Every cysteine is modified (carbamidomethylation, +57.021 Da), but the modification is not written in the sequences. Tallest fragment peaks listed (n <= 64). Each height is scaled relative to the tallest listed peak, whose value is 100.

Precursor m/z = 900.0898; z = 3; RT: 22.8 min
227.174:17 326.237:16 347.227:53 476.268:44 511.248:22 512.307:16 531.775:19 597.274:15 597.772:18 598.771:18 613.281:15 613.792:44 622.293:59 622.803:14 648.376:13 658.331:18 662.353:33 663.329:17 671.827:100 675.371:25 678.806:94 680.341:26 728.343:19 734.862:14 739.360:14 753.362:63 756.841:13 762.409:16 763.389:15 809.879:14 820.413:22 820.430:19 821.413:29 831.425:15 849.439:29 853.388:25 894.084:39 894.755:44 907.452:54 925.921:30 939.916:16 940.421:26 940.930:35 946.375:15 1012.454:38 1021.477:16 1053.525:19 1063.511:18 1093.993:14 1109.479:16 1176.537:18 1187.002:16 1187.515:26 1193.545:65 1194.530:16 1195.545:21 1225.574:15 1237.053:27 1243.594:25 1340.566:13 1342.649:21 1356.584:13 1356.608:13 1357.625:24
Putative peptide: LIVADYSSGSSYVYGDNSGTWESIK (prob. 0.99)
Theoretical neutral mass: 2697.2446 Da
Mass error: +1.1 ppm
Explained intensity: 50%
Backbone bonds with an ion: 18 of 24
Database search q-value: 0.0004
Protein: Crh-like protein (DAPK24_041330, A0AAV5R867)
Protein positions: 241-265
Observed mass: 2697.248 Da
Identified fragments: 347.227 (y3), 476.268 (y4), 662.353 (y5), 763.389 (y6), 820.413 (y7), 907.452 (y8), 1021.477 (y9), 511.248 (y9(2+)), 1193.545 (y11), 597.274 (y11(2+)), 1356.608 (y12), 678.806 (y12(2+)), 728.343 (y13(2+)), 809.879 (y14(2+)), 853.388 (y15(2+)), 1012.454 (y19(2+)), 1093.993 (y20(2+)), 1187.002 (y22(2+)), 227.174 (b2), 326.237 (b3), 512.307 (b5), 675.371 (b6), 762.409 (b7), 849.439 (b8), 1243.594 (b12), 1342.649 (b13), 1176.537 (y11-17), 831.425 (b8-18), 1225.574 (b12-18), 894.084 (prec-18(3+)), 597.772 (y11(2+) M+1)

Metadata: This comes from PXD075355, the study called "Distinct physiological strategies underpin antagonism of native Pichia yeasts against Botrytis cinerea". The study covers Pichia kudriavzevii and Pichia kluyveri. Sample details: material: cells from culture; treatment: mono-culture. Peptides were generated by digestion with trypsin. The instrument was timsTOF Pro.